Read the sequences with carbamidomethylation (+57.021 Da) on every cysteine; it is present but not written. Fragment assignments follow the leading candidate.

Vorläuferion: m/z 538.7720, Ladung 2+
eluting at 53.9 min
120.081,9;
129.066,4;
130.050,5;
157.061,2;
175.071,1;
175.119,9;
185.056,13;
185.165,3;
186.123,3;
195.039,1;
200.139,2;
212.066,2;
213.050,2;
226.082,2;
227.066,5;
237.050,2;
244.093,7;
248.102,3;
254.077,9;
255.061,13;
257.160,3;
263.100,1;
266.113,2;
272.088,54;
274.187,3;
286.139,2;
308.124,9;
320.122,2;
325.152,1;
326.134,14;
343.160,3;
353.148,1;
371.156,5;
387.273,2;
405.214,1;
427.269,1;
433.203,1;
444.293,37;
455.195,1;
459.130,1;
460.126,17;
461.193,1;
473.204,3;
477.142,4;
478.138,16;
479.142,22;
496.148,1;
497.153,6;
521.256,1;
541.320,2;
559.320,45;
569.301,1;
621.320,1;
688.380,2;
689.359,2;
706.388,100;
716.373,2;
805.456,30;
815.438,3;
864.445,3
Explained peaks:
- y1 +R, 175.12
- y2 +V, 274.19
- y3 +L, 387.27
- y4 +G, 444.29
- y5 +D, 559.32
- y6 +F, 706.39
- y7 +V, 805.46
- b2 +(+42.01)-DN, 272.09
- b3 +V, 371.16
- y2-NH3, 257.16
- y4-NH3, 427.27
- y6-H2O, 688.38
- y6-NH3, 689.36
- b2-H2O, 254.08
- b2-NH3, 255.06
- b3-H2O, 353.15
- a1, 130.05
- a2, 244.09
- a3, 343.16
- internal-DGL, 286.14
- internal-FDG, 320.12
- immonium F, 120.08
Hits:
* (+42.01)-DNVFDGLVR: high, 99%
Modified residues: acetylation on the N-terminus
Elemental formula: C47H73N13O16
Intensity explained: 68%
Neutral mass: 1075.529 Da
Residues whose order the peaks leave open: D1-N2

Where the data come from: The sample derives from Homo sapiens. The protease here was trypsin. Fragmentation mode: HCD.